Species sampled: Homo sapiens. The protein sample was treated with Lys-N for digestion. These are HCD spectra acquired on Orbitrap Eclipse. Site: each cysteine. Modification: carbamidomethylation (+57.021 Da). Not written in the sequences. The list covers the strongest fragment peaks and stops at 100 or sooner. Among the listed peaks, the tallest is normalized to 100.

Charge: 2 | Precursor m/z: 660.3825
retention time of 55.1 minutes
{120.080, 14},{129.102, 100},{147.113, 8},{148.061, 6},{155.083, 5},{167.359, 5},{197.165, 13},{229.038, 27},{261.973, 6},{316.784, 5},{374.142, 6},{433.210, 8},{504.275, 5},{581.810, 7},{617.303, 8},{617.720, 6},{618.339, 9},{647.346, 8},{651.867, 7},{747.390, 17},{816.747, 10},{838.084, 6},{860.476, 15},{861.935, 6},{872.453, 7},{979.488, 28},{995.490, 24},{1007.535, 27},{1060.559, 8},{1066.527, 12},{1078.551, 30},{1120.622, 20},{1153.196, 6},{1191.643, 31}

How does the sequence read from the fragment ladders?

Taking the precursor at m/z 660.3825 with its charge of 2+, we get a neutral mass of 1318.750 Da.

y-ion ladder, read starting at the C-terminus, from H2O plus a proton (19.018):
y1 147.113: +128.095 = K
y ion 618.339: +471.226 = a gap, left open
y ion 747.390: +129.051 = E
y ion 860.476: +113.086 = L/I
y ion 1007.535: +147.059 = F
y ion 1120.622: +113.087 = L/I
y ion 1191.643: +71.021 = A
From the last y ion to the whole peptide (MH+): 128.11 = K

Putting the steps together: KALFLE[471.226 Da]K. This is not a full sequence. L is written for L/I.

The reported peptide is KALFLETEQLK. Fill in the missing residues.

471.226 Da is TEQL, whose residues add up to 471.233.
Its calculated mass is 1318.750 Da, and the precursor gives 1318.750.

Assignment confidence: confident, 99%
Marked peaks: 147.11 -> y1; 618.34 -> y5; 747.39 -> y6; 860.48 -> y7; 1007.54 -> y8; 504.28 -> y8(2+); 1120.62 -> y9; 1191.64 -> y10; 1060.56 -> b9; 129.10 -> y1-H2O; 651.87 -> precursor-NH3(2+); 120.08 -> Imm-F